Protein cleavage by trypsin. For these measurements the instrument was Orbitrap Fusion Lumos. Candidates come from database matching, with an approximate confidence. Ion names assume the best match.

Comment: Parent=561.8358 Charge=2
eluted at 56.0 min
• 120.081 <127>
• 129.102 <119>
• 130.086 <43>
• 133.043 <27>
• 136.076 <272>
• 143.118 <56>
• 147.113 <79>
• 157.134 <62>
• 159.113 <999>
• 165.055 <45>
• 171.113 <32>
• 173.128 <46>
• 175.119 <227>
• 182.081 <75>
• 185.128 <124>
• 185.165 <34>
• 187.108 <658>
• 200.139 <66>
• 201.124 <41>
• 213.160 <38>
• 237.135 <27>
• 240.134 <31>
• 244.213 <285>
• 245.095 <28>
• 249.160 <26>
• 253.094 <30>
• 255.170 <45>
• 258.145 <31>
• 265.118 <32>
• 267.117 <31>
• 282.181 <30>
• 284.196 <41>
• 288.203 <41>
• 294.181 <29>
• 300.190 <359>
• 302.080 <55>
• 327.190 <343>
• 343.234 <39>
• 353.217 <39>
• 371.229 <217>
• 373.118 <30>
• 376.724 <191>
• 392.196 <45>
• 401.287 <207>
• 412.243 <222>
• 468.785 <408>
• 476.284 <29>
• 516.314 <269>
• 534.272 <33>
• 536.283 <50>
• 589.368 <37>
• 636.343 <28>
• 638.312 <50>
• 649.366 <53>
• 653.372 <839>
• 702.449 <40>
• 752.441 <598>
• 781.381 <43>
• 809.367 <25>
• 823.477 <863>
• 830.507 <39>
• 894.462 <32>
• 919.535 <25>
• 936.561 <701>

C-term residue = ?
Arginine, written R.

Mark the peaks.
175.119 is y1 +R; 288.203 is y2 +I; 401.287 is y3 +L; 516.314 is y4 +D; 653.372 is y5 +H; 327.190 is y5(2+); 752.441 is y6 +V; 376.724 is y6(2+); 823.477 is y7 +A; 412.243 is y7(2+); 936.561 is y8 +L; 468.785 is y8(2+); 187.108 is b2 +SV; 300.190 is b3 +L; 371.229 is b4 +A; 636.343 is y5-NH3; 919.535 is y8-NH3; 282.181 is b3-H2O; 353.217 is b4-H2O; 159.113 is a2; 343.234 is a4; 143.118 is int(AV-CO); 157.134 is int(LA-CO); 171.113 is int(AV); 185.128 is int(LA); 185.165 is int(VL-CO); 213.160 is int(VL); 237.135 is int(VH); 253.094 is int(HD); 284.196 is int(VLA)

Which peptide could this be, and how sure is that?
1. SVLAVHDLIR 0.99
Probably mixed in: YEQLITSIR (2+, m/z 561.81): 476.284 is y4; 589.368 is y5; 702.449 is y6; 830.507 is y7